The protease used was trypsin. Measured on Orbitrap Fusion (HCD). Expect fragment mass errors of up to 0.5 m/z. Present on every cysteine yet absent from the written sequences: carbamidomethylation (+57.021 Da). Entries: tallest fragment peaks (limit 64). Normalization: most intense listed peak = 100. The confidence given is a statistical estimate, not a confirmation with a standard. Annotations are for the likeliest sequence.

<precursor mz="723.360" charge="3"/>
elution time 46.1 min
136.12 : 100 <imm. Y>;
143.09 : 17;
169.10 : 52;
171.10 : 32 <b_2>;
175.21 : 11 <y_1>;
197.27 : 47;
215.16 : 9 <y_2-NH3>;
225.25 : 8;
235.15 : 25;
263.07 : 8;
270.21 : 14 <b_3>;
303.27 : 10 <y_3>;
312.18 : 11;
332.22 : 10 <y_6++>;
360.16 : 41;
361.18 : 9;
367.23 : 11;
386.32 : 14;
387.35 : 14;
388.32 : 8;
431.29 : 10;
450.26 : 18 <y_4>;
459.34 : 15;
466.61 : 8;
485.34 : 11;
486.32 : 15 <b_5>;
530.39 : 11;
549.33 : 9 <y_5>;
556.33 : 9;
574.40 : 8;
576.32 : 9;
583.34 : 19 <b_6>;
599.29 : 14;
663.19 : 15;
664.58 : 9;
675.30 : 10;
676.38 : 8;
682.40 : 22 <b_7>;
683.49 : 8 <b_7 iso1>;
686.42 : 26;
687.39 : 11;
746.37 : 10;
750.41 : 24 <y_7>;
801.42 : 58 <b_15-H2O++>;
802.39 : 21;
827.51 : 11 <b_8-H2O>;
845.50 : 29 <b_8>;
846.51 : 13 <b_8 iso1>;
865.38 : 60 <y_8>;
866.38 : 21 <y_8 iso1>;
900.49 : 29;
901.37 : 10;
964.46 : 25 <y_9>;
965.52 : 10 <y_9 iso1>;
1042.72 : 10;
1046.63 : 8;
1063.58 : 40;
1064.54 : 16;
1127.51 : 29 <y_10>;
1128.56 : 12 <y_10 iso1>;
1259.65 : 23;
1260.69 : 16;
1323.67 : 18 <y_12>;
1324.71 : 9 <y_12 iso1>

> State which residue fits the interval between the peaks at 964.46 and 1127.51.
Here the gap is 163.05, a match for tyrosine (Y) with its residue mass of 163.06.

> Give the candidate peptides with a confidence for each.
VAVTDPVYPVYVDSNVM[Oxidation]AGR (confident)